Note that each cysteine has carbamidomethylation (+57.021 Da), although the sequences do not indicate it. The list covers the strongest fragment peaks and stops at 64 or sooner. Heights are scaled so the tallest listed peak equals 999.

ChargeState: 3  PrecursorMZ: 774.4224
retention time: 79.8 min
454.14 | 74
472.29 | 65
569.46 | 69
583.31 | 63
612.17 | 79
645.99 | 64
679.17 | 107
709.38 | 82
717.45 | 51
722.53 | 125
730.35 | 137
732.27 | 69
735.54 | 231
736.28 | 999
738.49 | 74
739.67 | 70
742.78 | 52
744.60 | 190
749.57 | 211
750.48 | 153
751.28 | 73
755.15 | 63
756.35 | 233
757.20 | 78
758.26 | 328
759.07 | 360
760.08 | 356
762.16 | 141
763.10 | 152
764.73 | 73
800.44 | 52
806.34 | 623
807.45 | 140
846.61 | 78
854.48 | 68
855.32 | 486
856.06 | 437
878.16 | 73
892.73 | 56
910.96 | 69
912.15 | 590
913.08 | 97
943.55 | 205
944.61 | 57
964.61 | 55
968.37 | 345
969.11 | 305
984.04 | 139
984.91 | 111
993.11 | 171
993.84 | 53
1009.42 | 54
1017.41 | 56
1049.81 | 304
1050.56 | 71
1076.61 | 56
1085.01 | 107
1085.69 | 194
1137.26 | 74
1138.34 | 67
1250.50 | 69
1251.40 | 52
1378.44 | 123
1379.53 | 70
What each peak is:
ion	m/z
y7	709.38
y8	806.34
y9	943.55
y9²⁺	472.29
y13²⁺	722.53
y15²⁺	855.32
y16²⁺	912.15
y17²⁺	968.37
y18³⁺	679.17
y20³⁺	736.28
b6	612.17
b9	1009.42
b10²⁺	569.46
b11	1250.50
b12	1378.44
b13²⁺	758.26
b18²⁺	993.11
b19²⁺	1049.81
b20²⁺	1085.01
b7-NH3	732.27
b18-H2O²⁺	984.04
b7 or b13-H2O²⁺	749.57
y8 13C	807.45
y9 13C	944.61
b11 13C	1251.40
b12 13C	1379.53
First choice: DGNVLLHEMQIQHPTASLIAK[Label:13C(6)], probability 0.50 or DGNVLLHEMQIQHPTASIIAK[Label:13C(6)], probability 0.50
These differ only by I and L, which have the same mass.

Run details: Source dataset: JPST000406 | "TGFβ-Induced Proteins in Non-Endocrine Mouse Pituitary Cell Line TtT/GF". This sample is of Mus musculus origin. The sample: strain: TtT/GF; material: cultured cells; silac mix: vehicle (light) and SB431542 TGFβ receptor I inhibitor (heavy); fraction: fraction 13. Enzymatic digestion was performed using trypsin. For these measurements the instrument was LTQ Orbitrap. Fragment m/z values are accurate only to about 0.5.